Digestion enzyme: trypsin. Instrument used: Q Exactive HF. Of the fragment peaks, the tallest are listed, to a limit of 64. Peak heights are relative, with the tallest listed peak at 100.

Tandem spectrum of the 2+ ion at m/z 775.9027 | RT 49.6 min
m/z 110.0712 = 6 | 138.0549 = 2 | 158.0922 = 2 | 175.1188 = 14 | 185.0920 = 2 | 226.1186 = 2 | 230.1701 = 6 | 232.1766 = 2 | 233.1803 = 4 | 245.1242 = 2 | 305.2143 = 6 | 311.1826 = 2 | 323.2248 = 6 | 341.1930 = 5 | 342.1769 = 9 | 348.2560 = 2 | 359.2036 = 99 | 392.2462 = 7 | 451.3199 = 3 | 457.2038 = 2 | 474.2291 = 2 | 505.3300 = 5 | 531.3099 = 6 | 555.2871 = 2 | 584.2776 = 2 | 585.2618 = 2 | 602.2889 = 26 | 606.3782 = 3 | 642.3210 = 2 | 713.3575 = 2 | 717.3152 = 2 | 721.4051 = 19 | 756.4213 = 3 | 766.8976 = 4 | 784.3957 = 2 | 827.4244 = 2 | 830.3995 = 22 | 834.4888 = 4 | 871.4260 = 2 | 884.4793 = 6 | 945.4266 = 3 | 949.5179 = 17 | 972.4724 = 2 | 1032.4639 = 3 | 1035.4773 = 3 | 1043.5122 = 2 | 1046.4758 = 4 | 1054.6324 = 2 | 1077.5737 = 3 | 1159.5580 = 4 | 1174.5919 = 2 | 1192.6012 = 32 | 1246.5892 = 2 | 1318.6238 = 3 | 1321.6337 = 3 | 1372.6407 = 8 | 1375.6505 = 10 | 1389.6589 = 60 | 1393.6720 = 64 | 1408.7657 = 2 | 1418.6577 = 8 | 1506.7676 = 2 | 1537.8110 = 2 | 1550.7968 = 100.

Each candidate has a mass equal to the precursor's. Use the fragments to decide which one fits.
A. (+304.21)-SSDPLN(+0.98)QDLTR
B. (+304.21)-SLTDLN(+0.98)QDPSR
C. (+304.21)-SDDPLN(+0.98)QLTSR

Choice B, (+304.21)-SLTDLN(+0.98)QDPSR. Matched b and y ions stand at 3 for A, 17 for B and 3 for C.

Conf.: 99%
Interpreted peaks: 158.0922 (y1-NH3); 175.1188 (y1); 185.0920 (internal PS); 245.1242 (y2-NH3); 305.2143 (tag ion); 341.1930 (y3-H2O); 342.1769 (y3-NH3); 359.2036 (y3); 392.2462 (b1); 457.2038 (y4-NH3); 474.2291 (y4); 505.3300 (b2); 584.2776 (y5-H2O); 585.2618 (y5-NH3); 602.2889 (y5); 606.3782 (b3); 717.3152 (y6); 721.4051 (b4); 766.8976 (precursor-H2O++); 830.3995 (y7); 834.4888 (b5); 945.4266 (y8); 949.5179 (b6); 1046.4758 (y9); 1077.5737 (b7); 1159.5580 (y10); 1174.5919 (b8-H2O); 1192.6012 (b8); 1550.7968 (precursor)